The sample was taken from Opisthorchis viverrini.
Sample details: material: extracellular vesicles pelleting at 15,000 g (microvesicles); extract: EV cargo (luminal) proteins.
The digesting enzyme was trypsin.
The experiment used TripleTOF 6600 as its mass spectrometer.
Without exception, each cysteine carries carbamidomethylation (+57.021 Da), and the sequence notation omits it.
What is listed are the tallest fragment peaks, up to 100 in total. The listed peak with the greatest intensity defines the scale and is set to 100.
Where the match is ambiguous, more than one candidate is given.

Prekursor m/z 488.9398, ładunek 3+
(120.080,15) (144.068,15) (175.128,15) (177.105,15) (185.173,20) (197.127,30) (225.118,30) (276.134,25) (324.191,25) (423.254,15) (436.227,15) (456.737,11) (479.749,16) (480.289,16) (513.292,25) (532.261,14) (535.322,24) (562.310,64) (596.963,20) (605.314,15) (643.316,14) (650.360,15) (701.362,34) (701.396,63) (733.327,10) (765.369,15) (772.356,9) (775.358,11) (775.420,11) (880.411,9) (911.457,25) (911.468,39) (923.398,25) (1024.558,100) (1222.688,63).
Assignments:
ion	m/z
F immonium	120.080
b3-H2O	324.191
b4-H2O	423.254
y4	535.322
y9++	562.310
y5	650.360
y7	911.468
y8	1024.558
y10	1222.688
ID: ELVVLFNDKYPK (99%)
Calculated monoisotopic mass: 1463.8024 Da
Bonds covered: 6 of 11
Taxon: Opisthorchis viverrini
Measured neutral mass: 1463.798 Da
Order not shown by the fragments: E1-L2, F6-N7, K9-K12